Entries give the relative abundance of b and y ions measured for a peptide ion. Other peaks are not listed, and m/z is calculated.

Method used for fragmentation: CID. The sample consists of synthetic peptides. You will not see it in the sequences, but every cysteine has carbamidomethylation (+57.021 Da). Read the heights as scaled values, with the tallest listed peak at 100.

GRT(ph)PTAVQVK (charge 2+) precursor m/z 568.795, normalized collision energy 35
214.130 : 2.00 <b2+>
246.181 : 7.00 <y2+>
297.126 : 50.00 <b5++>
374.240 : 5.00 <y3+>
395.144 : 45.00 <b3+>
446.208 : 3.00 <b8++>
473.308 : 8.00 <y4+>
495.742 : 2.00 <b9++>
540.284 : 2.00 <y9++>
544.345 : 5.00 <y5+>
664.281 : 3.00 <b6+>
742.446 : 100.00 <y7+>
763.350 : 8.00 <b7+>
891.408 : 12.00 <b8+>
990.477 : 11.00 <b9+>

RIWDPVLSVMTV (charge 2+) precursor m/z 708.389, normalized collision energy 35
219.134 : 7.00 <y2+>
350.174 : 12.00 <y3+>
449.243 : 4.00 <y4+>
484.272 : 1.00 <b8++>
533.806 : 8.00 <b9++>
536.275 : 18.99 <y5+>
571.299 : 9.00 <b4+>
599.326 : 14.00 <b10++>
649.359 : 100.00 <y6+>
668.352 : 6.00 <b5+>
767.420 : 12.00 <b6+>
845.480 : 6.00 <y8+>
880.504 : 22.00 <b7+>
960.507 : 3.00 <y9+>
967.536 : 10.00 <b8+>
1066.604 : 31.01 <b9+>
1197.645 : 21.00 <b10+>

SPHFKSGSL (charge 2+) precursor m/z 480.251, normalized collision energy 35
388.208 : 100.00 <y7++>
436.735 : 1.00 <y8++>
491.282 : 1.00 <y5+>
638.351 : 4.00 <y6+>
775.410 : 2.00 <y7+>

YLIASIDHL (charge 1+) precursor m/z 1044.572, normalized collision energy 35
384.188 : 11.00 <y3+>
390.239 : 3.00 <b3+>
461.276 : 6.00 <b4+>
497.272 : 6.00 <y4+>
548.308 : 8.00 <b5+>
584.304 : 18.99 <y5+>
655.341 : 18.01 <y6+>
661.392 : 4.00 <b6+>
768.425 : 14.00 <y7+>
776.419 : 17.00 <b7+>
881.509 : 2.00 <y8+>
913.478 : 100.00 <b8+>

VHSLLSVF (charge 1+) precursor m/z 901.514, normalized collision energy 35
324.167 : 3.70 <b3+>
437.251 : 3.70 <b4+>
550.335 : 35.79 <b5+>
637.367 : 19.75 <b6+>
665.387 : 2.47 <y6+>
736.435 : 100.00 <b7+>
802.446 : 2.47 <y7+>